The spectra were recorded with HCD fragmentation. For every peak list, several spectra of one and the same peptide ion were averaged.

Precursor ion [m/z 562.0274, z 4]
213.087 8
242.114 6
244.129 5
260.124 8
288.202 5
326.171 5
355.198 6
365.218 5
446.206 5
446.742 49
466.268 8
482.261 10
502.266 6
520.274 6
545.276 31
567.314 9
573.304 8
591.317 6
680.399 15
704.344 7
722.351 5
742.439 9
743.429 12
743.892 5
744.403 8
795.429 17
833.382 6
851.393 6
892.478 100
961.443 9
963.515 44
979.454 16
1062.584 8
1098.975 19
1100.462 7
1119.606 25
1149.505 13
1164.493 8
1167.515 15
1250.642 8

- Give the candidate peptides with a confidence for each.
  TGTLFAMEQM[+15.9949]GVAPDLTTFAK
Estimated confidence: 99%

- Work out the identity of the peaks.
  365.218 → y3
466.268 → y4
567.314 → y5
680.399 → y6
795.429 → y7
892.478 → y8
446.742 → y8++
963.515 → y9
482.261 → y9++
1062.584 → y10
1119.606 → y11
260.124 → b3
520.274 → b5
591.317 → b6
722.351 → b7
851.393 → b8
979.454 → b9
242.114 → b3-H2O
355.198 → b4-H2O
502.266 → b5-H2O
573.304 → b6-H2O
704.344 → b7-H2O
833.382 → b8-H2O
961.443 → b9-H2O
213.087 → internal-PD
326.171 → internal-PDL

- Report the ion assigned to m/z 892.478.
  m/z 892.478 is labelled y8, which refers to the last 8 residues (PDLTTFAK), charge 1+.